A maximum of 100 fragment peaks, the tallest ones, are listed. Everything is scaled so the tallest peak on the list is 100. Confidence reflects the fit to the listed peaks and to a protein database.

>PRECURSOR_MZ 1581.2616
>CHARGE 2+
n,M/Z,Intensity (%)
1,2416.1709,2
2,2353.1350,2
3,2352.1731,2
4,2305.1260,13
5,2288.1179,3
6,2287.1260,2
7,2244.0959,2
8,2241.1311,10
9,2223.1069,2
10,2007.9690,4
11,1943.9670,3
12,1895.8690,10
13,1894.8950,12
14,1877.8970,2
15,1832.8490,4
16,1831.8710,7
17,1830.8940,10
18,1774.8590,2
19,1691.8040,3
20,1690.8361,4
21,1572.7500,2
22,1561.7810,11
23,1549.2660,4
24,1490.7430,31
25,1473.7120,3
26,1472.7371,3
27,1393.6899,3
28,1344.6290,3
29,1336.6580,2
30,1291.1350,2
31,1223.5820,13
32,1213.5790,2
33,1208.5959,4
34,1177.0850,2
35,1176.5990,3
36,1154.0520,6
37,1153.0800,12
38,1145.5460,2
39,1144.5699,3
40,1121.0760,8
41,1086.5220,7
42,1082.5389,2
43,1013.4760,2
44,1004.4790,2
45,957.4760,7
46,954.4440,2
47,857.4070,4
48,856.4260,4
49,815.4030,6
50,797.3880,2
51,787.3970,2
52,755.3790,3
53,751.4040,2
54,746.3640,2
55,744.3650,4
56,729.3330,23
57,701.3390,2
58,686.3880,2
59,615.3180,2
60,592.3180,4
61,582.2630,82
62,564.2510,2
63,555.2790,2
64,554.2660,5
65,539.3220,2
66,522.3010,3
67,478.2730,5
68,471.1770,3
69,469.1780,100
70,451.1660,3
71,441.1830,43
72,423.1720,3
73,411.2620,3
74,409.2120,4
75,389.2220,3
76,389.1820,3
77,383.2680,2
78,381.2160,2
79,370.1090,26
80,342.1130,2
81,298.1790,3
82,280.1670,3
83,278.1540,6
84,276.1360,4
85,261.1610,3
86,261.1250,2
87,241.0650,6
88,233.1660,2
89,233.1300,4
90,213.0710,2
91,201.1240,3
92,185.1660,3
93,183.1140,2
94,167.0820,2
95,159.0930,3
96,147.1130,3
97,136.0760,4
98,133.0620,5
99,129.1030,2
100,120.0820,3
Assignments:
y1 +K 147.1130
y2 +M 278.1540
y4 +SI 478.2730
y5 +N 592.3180
y6 +Y 755.3790
y7 +T 856.4260
y8 +T 957.4760
y9 +E 1086.5220
y10 +H 1223.5820
y11 +I 1336.6580
y12 +G 1393.6899
y13 +P 1490.7430
y14 +A 1561.7810
y15 +E 1690.8361
y17 +GM(+15.99) 1894.8950
y18 +I 2007.9690
y18^2 1004.4790
y21 +PSL 2305.1260
y21^2 1153.0800
b2 +C(+39.99)P 241.0650
b3 +E 370.1090
b4 +V 469.1780
b5 +L 582.2630
b6 +F 729.3330
b8 +QP 954.4440
y1-H2O 129.1030
y2-NH3 261.1250
y13-H2O 1472.7371
y13-NH3 1473.7120
y18-CH4SO 1943.9670
y21-CH4SO 2241.1311
y21-H2O 2287.1260
y21-CH4SO^2 1121.0760
y21-NH3^2 1144.5699
y22-NH3 2416.1709
y22-NH3^2 1208.5959
b4-H2O 451.1660
b5-H2O 564.2510
a2 213.0710
a3 342.1130
a4 441.1830
a5 554.2660
a6 701.3390
p-CH4SO^2 1549.2660
p-NH3^2 1572.7500
int. SL-H2O 183.1140
int. SL 201.1240
int. LF-CO 233.1660
int. LF 261.1610
int. FQ 276.1360
int. PSL-H2O 280.1670
int. PSL 298.1790
int. LFQ 389.2220
int. PSLI 411.2620
int. PSLIGM(+15.99) 615.3180
immonium F 120.0820
immonium Y 136.0760
y21-H2O iso1 2288.1179
Shortlist: {"C(+39.99)PEVLFQPSLIGM(+15.99)EAPGIHETTYNSIMK": "75%"}
Neutral mass: 3160.509 Da

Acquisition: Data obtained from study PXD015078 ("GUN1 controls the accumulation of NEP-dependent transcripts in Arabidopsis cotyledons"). The sample comes from Arabidopsis thaliana. Conditions of this sample: strain: Col-0; genotype: wild type; material: seedlings (cotyledons); treatment: lincomycin; time: 6 days after sowing; extract: soluble protein fraction. The digest was prepared with trypsin. Instrument: Q Exactive.